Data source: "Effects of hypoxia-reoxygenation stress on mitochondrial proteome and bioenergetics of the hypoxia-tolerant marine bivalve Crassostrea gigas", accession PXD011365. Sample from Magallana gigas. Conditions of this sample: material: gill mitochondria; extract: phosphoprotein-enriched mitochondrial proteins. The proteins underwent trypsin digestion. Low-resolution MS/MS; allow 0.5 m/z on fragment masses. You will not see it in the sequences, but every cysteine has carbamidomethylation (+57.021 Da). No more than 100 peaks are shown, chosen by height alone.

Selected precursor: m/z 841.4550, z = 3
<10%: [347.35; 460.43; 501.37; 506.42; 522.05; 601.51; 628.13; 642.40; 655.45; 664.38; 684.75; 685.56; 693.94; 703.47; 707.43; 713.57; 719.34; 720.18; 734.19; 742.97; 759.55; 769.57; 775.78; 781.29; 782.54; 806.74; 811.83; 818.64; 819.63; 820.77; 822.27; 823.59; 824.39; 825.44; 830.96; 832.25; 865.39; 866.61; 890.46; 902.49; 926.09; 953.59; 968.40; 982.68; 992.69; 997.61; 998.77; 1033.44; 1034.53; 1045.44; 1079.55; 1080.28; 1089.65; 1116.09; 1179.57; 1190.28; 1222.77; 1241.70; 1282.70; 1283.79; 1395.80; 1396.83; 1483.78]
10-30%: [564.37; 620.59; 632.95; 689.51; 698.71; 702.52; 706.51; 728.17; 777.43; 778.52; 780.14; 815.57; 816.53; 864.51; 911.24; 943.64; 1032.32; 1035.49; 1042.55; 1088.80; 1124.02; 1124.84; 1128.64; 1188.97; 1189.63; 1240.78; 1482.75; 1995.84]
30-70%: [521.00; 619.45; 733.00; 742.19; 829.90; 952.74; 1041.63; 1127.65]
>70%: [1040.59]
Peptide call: KTIYLPGTSASYISPQINQIAEK, weak, 50%; alternatively KTIYLPGTSASYLSPQINQIAEK, weak, 50%
Peak identities (best match): y3 (347.35), y4 (460.43), y7 (815.57), y9 (1040.59), y9²⁺ (521.00), y10 (1127.65), y10²⁺ (564.37), y11 (1240.78), y18²⁺ (952.74), b4 (506.42), b5 (619.45), b12 (1282.70), b13 (1395.80), b13²⁺ (698.71), b14 (1482.75), b14²⁺ (742.19), b17²⁺ (911.24), b18²⁺ (968.40), b19²⁺ (1032.32), b20²⁺ (1088.80), b21²⁺ (1124.02), y11-H2O (1222.77), b5-H2O (601.51), b12-H2O²⁺ (632.95), b13-H2O²⁺ (689.51), b14-H2O²⁺ (733.00), y6 or y12²⁺ (702.52), b22²⁺ or y22-H2O²⁺ (1188.97), b5+i (620.59), y7+i (816.53), y9+i (1041.63), y10+i (1128.64), y11+i (1241.70), b13+i (1396.83), b14+i (1483.78)